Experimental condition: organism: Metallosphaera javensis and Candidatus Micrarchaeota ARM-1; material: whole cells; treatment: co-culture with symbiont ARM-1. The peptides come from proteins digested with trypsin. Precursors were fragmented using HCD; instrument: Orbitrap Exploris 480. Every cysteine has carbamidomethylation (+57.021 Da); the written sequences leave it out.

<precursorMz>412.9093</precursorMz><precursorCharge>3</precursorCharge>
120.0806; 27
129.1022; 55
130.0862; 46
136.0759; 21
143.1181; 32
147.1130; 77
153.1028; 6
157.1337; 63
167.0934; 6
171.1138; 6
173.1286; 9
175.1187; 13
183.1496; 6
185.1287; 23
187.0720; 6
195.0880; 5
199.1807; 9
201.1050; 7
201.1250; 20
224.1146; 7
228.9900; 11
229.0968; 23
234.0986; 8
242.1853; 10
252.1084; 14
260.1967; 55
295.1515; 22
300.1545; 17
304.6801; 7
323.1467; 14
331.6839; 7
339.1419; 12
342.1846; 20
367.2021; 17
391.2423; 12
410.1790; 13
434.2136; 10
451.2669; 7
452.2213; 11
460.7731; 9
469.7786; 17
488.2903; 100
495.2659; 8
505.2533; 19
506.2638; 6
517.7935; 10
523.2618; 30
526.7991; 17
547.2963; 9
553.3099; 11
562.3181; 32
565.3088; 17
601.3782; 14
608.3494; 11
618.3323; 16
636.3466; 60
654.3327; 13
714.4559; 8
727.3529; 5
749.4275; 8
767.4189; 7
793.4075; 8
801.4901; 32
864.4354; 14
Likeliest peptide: LAGGHSLIPMLK
Confidence: firm
Modifications: none | Molecular formula: C56H97N15O14S | Monoisotopic mass: 1235.7060 Da | Error: +0.0 ppm | Matched intensity: 69% | Cleavages seen: 9 of 11 | Neutral mass: 1235.706 Da | Peptide ends: one end was not made by the enzyme | Order taken from the database: P9-M10
Annotated peaks: 129.1022 y1-H2O; 130.0862 y1-NH3; 147.1130 y1; 157.1337 a2; 167.0934 int(GH-CO); 173.1286 int(SL-CO); 185.1287 b2; 195.0880 int(GH); 201.1250 int(SL); 242.1853 y2-H2O; 252.1084 int(GGH); 260.1967 y2; 323.1467 int(AGGH); 339.1419 int(GGHS); 342.1846 int(IPM); 451.2669 int(HSLI); 460.7731 y8-H2O++; 469.7786 y8++; 488.2903 y4; 495.2659 a6; 505.2533 b6-H2O; 517.7935 y10-H2O++; 523.2618 b6; 526.7991 y10++; 553.3099 y11-H2O++; 562.3181 y11++; 601.3782 y5; 608.3494 a7; 618.3323 b7-H2O; 636.3466 b7; 714.4559 y6; 749.4275 b8; 801.4901 y7